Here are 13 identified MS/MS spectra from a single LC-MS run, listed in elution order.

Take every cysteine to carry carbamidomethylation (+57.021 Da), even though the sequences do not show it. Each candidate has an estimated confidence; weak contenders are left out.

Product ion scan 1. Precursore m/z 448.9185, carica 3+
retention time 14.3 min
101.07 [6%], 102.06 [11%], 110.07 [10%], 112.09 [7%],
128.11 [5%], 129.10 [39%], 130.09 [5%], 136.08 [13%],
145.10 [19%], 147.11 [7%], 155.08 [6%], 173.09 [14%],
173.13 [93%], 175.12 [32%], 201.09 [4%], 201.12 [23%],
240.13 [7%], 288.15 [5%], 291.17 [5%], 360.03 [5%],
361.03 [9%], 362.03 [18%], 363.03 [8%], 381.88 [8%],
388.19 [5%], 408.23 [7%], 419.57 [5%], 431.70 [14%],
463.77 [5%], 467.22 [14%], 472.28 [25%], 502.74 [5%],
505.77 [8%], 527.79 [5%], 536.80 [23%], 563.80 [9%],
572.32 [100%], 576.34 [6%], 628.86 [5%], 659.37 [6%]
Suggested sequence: SLAEKNEQLRR isolated at M+1
Match probability: 99%
Modified residues: none
Share of listed intensity explained: 61%
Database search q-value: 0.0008
From protein: Coiled coil domain containing protein 6 (EmuJ_000461200, A0A068XYT3)
Taxon: Echinococcus multilocularis
Neutral mass: 1343.734 Da (M+1 peak)
Identified fragments: {"y1+": 175.12, "y6++": 408.23, "y7++": 472.28, "y8++": 536.80, "y9++": 572.32, "y9+++": 381.88, "y10++": 628.86, "y10+++": 419.57, "b2+": 201.12, "y7-NH3++": 463.77, "y8-H2O++": 527.79, "y9-NH3++": 563.80, "a2+": 173.13, "immonium Q": 101.07, "immonium E": 102.06, "immonium R-NH3": 112.09}

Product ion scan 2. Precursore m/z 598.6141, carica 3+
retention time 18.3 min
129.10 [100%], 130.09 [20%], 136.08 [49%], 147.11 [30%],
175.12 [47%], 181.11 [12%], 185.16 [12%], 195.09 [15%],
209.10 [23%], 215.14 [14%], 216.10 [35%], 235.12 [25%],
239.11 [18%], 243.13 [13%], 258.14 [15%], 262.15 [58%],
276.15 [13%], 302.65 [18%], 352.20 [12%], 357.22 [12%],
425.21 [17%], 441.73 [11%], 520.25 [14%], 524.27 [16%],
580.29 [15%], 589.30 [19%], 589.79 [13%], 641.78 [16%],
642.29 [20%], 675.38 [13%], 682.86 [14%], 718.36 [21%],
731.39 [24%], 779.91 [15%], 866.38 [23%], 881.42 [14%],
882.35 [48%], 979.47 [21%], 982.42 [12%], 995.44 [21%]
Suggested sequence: ITHASPSGCYGHVSYR isolated at M+2
Match probability: 90%
Modified residues: only the fixed ones
Share of listed intensity explained: 25%
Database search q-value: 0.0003
Neutral mass: 1792.820 Da (M+2 peak)
Identified fragments: {"y1+": 175.12, "y3+": 425.21, "y6+": 718.36, "y7+": 881.42, "y11++": 641.78, "b2+": 215.14, "b3+": 352.20, "b6-H2O+": 589.30, "immonium Y": 136.08, "y11++ 13C": 642.29}

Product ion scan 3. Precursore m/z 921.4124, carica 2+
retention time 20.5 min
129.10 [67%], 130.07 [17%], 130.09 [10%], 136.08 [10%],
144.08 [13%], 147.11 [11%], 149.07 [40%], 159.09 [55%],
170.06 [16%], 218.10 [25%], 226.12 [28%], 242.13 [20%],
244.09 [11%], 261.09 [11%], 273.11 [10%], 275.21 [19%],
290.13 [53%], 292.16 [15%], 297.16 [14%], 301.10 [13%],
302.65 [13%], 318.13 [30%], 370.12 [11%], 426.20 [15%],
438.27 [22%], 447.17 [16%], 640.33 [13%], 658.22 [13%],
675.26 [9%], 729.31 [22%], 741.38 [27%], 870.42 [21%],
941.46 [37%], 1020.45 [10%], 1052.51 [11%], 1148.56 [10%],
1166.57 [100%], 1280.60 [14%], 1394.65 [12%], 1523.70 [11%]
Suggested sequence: WMENNPQAETSDYKK isolated at M+1
Match probability: 99%
Modified residues: none
Share of listed intensity explained: 75%
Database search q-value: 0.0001
Neutral mass: 1840.810 Da (M+1 peak)
Identified fragments: {"y1+": 147.11, "y2+": 275.21, "y3+": 438.27, "y5+": 640.33, "y6+": 741.38, "y7+": 870.42, "y8+": 941.46, "y10+": 1166.57, "y11+": 1280.60, "y12+": 1394.65, "y13+": 1523.70, "b2+": 318.13, "b3+": 447.17, "b5+": 675.26, "y1-H2O+": 129.10, "y1-NH3+": 130.09, "y10-H2O+": 1148.56, "b5-NH3+": 658.22, "a2+": 290.13, "PQ internal": 226.12, "EN internal": 244.09, "ME internal": 261.09, "YK internal": 292.16, "PQA internal": 297.16, "PQAE internal": 426.20, "immonium Y": 136.08, "immonium W": 159.09}

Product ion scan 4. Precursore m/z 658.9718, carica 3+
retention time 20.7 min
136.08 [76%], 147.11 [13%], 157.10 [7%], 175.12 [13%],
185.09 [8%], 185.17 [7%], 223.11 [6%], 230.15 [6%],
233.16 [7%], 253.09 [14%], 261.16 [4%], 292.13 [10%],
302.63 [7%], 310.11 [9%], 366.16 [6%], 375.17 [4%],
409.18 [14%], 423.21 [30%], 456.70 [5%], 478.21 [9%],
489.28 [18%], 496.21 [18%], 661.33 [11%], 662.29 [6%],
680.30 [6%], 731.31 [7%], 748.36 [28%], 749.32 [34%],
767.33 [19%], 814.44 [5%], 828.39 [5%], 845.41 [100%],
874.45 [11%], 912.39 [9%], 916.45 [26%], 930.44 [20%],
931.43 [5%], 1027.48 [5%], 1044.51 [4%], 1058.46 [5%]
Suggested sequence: DHGVSPSSYQAPSGDNVTR isolated at M+1
Match probability: 99%
Modified residues: none
Share of listed intensity explained: 82%
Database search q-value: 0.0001
From protein: Ubiquitin-like modifier-activating enzyme ATG7 (EmuJ_001055800, A0A068YDJ0)
Taxon: Echinococcus multilocularis
Neutral mass: 1973.894 Da (M+1 peak)
Identified fragments: {"y1+": 175.12, "y4+": 489.28, "y6+": 661.33, "y7+": 748.36, "y8+": 845.41, "y8++": 423.21, "y9+": 916.45, "y10+": 1044.51, "b2+": 253.09, "b3+": 310.11, "b4+": 409.18, "b5+": 496.21, "b7+": 680.30, "b8+": 767.33, "b10+": 1058.46, "y8-NH3+": 828.39, "y10-NH3+": 1027.48, "b5-H2O+": 478.21, "b7-H2O+": 662.29, "b8-H2O+": 749.32, "b8-H2O++": 375.17, "b9-H2O+": 912.39, "b9-H2O++": 456.70, "GV internal": 157.10, "SP internal": 185.09, "YQ internal": 292.13, "immonium Y": 136.08}

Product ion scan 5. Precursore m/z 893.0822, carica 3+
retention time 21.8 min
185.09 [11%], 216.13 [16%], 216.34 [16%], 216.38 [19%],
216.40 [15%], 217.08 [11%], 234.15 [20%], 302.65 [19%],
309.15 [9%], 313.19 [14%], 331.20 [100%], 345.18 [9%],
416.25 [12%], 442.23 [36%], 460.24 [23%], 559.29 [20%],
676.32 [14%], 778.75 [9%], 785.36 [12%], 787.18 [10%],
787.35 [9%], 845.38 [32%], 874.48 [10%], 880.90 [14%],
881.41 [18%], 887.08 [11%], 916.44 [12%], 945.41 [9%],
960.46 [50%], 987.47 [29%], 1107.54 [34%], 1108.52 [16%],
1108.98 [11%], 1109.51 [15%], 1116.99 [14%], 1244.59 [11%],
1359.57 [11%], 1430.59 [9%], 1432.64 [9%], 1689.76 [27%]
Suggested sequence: KSEVGANTEAPSTCHFGVQTDEPSK isolated at M+1
Match probability: 99%
Modified residues: only the fixed ones
Share of listed intensity explained: 72%
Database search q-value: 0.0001
From protein: Zinc finger MYM type protein 3 (EmuJ_000173200, A0A087VZQ0)
Taxon: Echinococcus multilocularis
Neutral mass: 2676.225 Da (M+1 peak)
Identified fragments: {"y2+": 234.15, "y3+": 331.20, "y4+": 460.24, "y6+": 676.32, "y9+": 960.46, "y10+": 1107.54, "y11+": 1244.59, "y15+": 1689.76, "y15++": 845.38, "y16++": 880.90, "y17++": 945.41, "y21++": 1116.99, "b2+": 216.13, "b3+": 345.18, "b9+": 916.44, "b10+": 987.47, "b14+": 1432.64, "b15++": 785.36, "b21++": 1108.98, "y3-H2O+": 313.19, "y4-H2O+": 442.23, "y7-NH3+": 787.35, "prec-NH3+++": 887.08, "PS internal": 185.09, "SE internal": 217.08}

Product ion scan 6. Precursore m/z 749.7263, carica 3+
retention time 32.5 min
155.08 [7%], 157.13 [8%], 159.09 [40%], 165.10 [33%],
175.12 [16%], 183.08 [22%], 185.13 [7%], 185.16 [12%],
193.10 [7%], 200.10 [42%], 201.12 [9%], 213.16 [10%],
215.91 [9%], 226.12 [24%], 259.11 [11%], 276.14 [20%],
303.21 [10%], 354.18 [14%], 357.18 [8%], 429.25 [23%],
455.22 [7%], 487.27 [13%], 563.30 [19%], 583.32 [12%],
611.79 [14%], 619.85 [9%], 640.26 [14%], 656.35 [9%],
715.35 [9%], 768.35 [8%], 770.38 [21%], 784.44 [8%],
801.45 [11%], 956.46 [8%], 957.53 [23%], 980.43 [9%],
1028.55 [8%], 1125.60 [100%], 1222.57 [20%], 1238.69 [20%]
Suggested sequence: AQWTFSSTVLPATSIHSEKR isolated at M+1
Match probability: 90%
Modified residues: none
Share of listed intensity explained: 49%
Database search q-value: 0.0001
From protein: Methionine--tRNA ligase, cytoplasmic (EmuJ_000972000, A0A068YB62)
Taxon: Echinococcus multilocularis
Neutral mass: 2246.157 Da (M+1 peak)
Identified fragments: {"y1+": 175.12, "y2+": 303.21, "y5+": 656.35, "y9+": 1028.55, "y10+": 1125.60, "y10++": 563.30, "y11+": 1238.69, "y11++": 619.85, "b2+": 200.10, "b2-NH3+": 183.08, "VL-CO internal": 185.16, "TV internal": 201.12, "VL internal": 213.16, "PATS internal": 357.18, "immonium W": 159.09}

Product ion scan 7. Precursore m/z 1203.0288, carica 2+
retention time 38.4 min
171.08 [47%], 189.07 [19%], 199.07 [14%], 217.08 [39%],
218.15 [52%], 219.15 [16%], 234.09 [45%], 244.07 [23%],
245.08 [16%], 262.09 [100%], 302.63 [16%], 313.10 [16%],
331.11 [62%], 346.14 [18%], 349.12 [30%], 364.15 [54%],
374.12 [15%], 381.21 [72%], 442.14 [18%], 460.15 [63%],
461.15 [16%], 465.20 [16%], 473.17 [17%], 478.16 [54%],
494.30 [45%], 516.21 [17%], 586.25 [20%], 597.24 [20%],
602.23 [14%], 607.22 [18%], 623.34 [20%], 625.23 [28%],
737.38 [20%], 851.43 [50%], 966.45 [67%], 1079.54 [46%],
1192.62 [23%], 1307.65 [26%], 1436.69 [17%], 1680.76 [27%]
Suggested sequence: CTSEFVDEEDLLDNNELYAK isolated at M+1
Match probability: 99%
Modified residues: only the fixed ones
Share of listed intensity explained: 83%
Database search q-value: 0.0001
From protein: Gelsolin (EmuJ_000882300, A0A068Y9I0)
Taxon: Echinococcus multilocularis
Neutral mass: 2404.043 Da (M+1 peak)
Identified fragments: {"y2+": 218.15, "y3+": 381.21, "y4+": 494.30, "y5+": 623.34, "y6+": 737.38, "y7+": 851.43, "y8+": 966.45, "y9+": 1079.54, "y10+": 1192.62, "y11+": 1307.65, "y12+": 1436.69, "y14+": 1680.76, "b2+": 262.09, "b3+": 349.12, "b4+": 478.16, "b5+": 625.23, "b2-H2O+": 244.07, "b3-H2O+": 331.11, "b4-H2O+": 460.15, "b5-H2O+": 607.22, "a2+": 234.09, "a5+": 597.24, "SE-H2O internal": 199.07, "SE internal": 217.08, "SEF-H2O internal": 346.14, "SEF internal": 364.15, "DEE internal": 374.12, "TSEF internal": 465.20, "DNNE internal": 473.17}

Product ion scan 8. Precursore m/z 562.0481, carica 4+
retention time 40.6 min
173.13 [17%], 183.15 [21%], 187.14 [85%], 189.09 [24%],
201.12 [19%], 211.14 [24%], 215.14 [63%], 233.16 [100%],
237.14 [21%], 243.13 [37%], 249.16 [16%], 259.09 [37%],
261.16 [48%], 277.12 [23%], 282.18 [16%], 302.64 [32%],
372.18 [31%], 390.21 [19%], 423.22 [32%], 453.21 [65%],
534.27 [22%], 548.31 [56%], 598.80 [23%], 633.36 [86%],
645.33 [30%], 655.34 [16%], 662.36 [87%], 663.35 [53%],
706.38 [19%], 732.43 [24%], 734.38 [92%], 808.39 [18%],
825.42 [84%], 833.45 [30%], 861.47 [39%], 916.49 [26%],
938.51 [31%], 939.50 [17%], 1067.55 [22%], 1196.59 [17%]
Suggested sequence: DTVHPLAVTLEELYNGSTRK isolated at M+2
Match probability: 99%
Modified residues: none
Share of listed intensity explained: 66%
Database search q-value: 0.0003
From protein: DnaJ subfamily A (EmuJ_000101800, A0A087VYQ3)
Taxon: Echinococcus multilocularis
Neutral mass: 2244.163 Da (M+2 peak)
Identified fragments: {"y5+": 548.31, "y6+": 662.36, "y7+": 825.42, "y8+": 938.51, "y9+": 1067.55, "y10+": 1196.59, "y10++": 598.80, "y11++": 655.34, "b4+": 453.21, "b7+": 734.38, "b8+": 833.45, "y7-NH3+": 808.39, "b6-H2O+": 645.33, "b9-H2O+": 916.49, "a2+": 189.09, "a7+": 706.38, "TV-CO internal": 173.13, "PL-CO internal": 183.15, "TL-CO internal": 187.14, "TV internal": 201.12, "PL internal": 211.14, "TL internal": 215.14, "VH internal": 237.14, "LE internal": 243.13, "EE internal": 259.09, "PLA internal": 282.18, "LEE internal": 372.18}

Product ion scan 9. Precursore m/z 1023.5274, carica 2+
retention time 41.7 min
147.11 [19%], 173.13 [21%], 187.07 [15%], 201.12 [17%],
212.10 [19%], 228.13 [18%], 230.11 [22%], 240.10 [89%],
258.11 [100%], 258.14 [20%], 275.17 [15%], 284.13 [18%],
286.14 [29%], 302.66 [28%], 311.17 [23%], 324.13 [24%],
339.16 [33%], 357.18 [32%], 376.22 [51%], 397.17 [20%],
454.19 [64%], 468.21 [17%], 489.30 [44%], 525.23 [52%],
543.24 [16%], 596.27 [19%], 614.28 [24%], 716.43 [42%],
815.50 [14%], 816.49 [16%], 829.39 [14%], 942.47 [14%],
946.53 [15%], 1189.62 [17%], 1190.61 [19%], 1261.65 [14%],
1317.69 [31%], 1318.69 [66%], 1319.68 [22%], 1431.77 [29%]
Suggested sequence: EQVDAALGADQMVNILTQK isolated at M+2
Match probability: 98%
Modified residues: none
Share of listed intensity explained: 75%
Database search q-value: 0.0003
From protein: Dynactin subunit 1 (EmuJ_001179500, A0A068XU45)
Taxon: Echinococcus multilocularis
Neutral mass: 2045.040 Da (M+2 peak)
Identified fragments: {"y1+": 147.11, "y2+": 275.17, "y3+": 376.22, "y4+": 489.30, "y6+": 716.43, "y7+": 815.50, "y10+": 1189.62, "y12+": 1317.69, "b2+": 258.11, "b3+": 357.18, "b5+": 543.24, "b6+": 614.28, "y2-NH3+": 258.14, "b2-H2O+": 240.10, "b3-H2O+": 339.16, "b4-H2O+": 454.19, "b5-H2O+": 525.23, "b6-H2O+": 596.27, "a2+": 230.11, "DA internal": 187.07, "QV internal": 228.13, "VDA internal": 286.14, "y7+ 13C": 816.49, "y10+ 13C": 1190.61, "y12+ 13C": 1318.69}

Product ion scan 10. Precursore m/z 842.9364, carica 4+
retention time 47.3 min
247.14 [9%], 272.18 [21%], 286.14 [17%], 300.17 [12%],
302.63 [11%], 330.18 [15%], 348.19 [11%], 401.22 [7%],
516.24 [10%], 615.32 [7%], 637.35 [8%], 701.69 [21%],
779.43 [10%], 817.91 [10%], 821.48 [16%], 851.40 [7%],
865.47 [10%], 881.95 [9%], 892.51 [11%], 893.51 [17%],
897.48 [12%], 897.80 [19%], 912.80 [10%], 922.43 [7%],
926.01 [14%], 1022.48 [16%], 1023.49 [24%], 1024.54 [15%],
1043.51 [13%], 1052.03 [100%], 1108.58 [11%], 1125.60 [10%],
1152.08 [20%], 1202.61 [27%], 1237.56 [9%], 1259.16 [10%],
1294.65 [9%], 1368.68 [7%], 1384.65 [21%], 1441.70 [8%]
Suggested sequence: ADVFTVFALTSIPNEKGENEDRLSAFLVER isolated at M+1
Match probability: 90%
Modified residues: none
Share of listed intensity explained: 50%
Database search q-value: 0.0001
From protein: Acyl-CoA dehydrogenase family member 9, mitochondrial (EmuJ_000315200, A0A068Y0C9)
Taxon: Echinococcus multilocularis
Neutral mass: 3367.716 Da (M+1 peak)
Identified fragments: {"y14++": 817.91, "y15++": 881.95, "y18++": 1052.03, "y18+++": 701.69, "y19++": 1108.58, "y20++": 1152.08, "y21++": 1202.61, "y22++": 1259.16, "y23++": 1294.65, "b3+": 286.14, "y18-NH3++": 1043.51, "b5-H2O+": 516.24, "b6-H2O+": 615.32, "VF internal": 247.14, "VFT-H2O internal": 330.18, "VFT internal": 348.19}

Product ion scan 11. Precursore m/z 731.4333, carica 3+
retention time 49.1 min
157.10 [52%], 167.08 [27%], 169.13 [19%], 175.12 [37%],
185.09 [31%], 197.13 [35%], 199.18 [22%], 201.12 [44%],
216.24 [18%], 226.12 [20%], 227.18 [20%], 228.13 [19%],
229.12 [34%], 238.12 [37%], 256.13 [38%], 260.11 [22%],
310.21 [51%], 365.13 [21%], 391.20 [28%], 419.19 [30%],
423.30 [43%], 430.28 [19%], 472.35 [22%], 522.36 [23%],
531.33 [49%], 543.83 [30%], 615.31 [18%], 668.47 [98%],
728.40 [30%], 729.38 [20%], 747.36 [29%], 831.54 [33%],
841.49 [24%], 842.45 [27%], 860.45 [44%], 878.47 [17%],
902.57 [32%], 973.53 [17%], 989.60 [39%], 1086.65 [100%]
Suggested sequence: VGSLGYTSIILPSAYPVLLVK isolated at M+2
Match probability: 90%
Modified residues: none
Share of listed intensity explained: 74%
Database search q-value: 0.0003
From protein: Long-chain-fatty-acid--CoA ligase (EmuJ_000080700, A0A087VY16)
Taxon: Echinococcus multilocularis
Neutral mass: 2191.278 Da (M+2 peak)
Identified fragments: {"y4+": 472.35, "y6+": 668.47, "y7+": 831.54, "y8+": 902.57, "y9+": 989.60, "y10+": 1086.65, "y10++": 543.83, "b2+": 157.10, "b9+": 878.47, "b3-H2O+": 226.12, "b8-H2O+": 747.36, "b9-H2O+": 860.45, "b10-H2O+": 973.53, "PS-H2O internal": 167.08, "PV-CO internal": 169.13, "PS internal": 185.09, "PV internal": 197.13, "II-CO internal": 199.18, "SL internal": 201.12, "II internal": 227.18, "PSA-H2O internal": 238.12, "PSA internal": 256.13, "PVL internal": 310.21, "PSAY internal": 419.19, "PVLL internal": 423.30, "PVLLV internal": 522.36, "PSAYPV internal": 615.31}

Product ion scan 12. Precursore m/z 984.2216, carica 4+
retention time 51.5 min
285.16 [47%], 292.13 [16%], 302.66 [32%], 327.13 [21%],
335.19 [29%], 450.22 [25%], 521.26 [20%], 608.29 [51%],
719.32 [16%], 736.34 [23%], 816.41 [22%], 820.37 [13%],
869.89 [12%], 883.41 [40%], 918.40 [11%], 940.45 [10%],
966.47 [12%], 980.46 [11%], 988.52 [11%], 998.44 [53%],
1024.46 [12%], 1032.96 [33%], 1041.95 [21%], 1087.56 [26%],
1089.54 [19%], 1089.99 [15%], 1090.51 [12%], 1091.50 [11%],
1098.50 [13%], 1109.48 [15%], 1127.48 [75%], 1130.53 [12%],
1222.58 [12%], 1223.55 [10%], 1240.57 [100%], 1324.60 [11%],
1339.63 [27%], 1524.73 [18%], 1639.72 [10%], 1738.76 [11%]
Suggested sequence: VMNGDELGCNDLHLAVQDTLLVGQVIEDFQSADSTK isolated at M+2
Match probability: 85%
Modified residues: only the fixed ones
Share of listed intensity explained: 72%
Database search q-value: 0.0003
From protein: Neurogenic locus notch protein (EmuJ_000343000, A0A068XZS4)
Taxon: Echinococcus multilocularis
Neutral mass: 3932.857 Da (M+2 peak)
Identified fragments: {"y3+": 335.19, "y4+": 450.22, "y5+": 521.26, "y6+": 608.29, "y7+": 736.34, "y8+": 883.41, "y9+": 998.44, "y10+": 1127.48, "y11+": 1240.57, "y12+": 1339.63, "y14+": 1524.73, "b15+": 1639.72, "b15++": 820.37, "b16+": 1738.76, "b16++": 869.89, "b19++": 1041.95, "b20++": 1098.50, "y7-NH3+": 719.32, "y10-H2O+": 1109.48, "y11-NH3+": 1223.55, "b19-H2O++": 1032.96, "b20-NH3++": 1089.99, "VGQ internal": 285.16}

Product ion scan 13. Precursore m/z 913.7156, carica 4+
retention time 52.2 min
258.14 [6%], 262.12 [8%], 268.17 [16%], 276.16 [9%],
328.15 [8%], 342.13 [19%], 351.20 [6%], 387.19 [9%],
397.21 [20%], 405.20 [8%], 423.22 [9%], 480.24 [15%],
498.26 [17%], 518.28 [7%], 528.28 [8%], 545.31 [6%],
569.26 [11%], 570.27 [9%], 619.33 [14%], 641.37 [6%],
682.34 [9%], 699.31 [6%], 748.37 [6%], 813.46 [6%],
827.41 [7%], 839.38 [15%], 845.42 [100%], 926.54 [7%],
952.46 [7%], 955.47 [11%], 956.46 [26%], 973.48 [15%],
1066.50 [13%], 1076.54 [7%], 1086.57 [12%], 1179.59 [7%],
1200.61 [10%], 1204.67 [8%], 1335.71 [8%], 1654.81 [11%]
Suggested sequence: LNLGFIATLFNMYPGLETPEDLNIQPETLEEK isolated at M+2
Match probability: 90%
Modified residues: none
Share of listed intensity explained: 84%
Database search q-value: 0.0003
From protein: Fimbrin (EmuJ_000786800, A0A068Y664)
Taxon: Echinococcus multilocularis
Neutral mass: 3650.833 Da (M+2 peak)
Identified fragments: {"y2+": 276.16, "y3+": 405.20, "y4+": 518.28, "y5+": 619.33, "y6+": 748.37, "y7+": 845.42, "y7++": 423.22, "y8+": 973.48, "y9+": 1086.57, "y10+": 1200.61, "y14+": 1654.81, "y19++": 1076.54, "b5+": 545.31, "b11+": 1204.67, "b12+": 1335.71, "y2-H2O+": 258.14, "y3-H2O+": 387.19, "y7-H2O+": 827.41, "y8-H2O+": 955.47, "y8-NH3+": 956.46, "b5-NH3+": 528.28, "b6-NH3+": 641.37, "b8-NH3+": 813.46, "b9-NH3+": 926.54, "FN internal": 262.12, "PGL internal": 268.17, "ETP internal": 328.15, "PED internal": 342.13, "PGLE internal": 397.21, "PGLET internal": 498.26, "PEDLN internal": 569.26, "PEDLNI internal": 682.34}

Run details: organism=Echinococcus multilocularis. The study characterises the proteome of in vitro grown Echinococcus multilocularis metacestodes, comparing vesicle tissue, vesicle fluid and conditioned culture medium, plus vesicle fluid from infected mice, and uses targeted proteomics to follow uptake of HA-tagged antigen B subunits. The sample: material: metacestode vesicle tissue; method: nanoLC C18, Q Exactive, data-dependent label-free. Proteolytic enzyme: trypsin. Fragmented using HCD.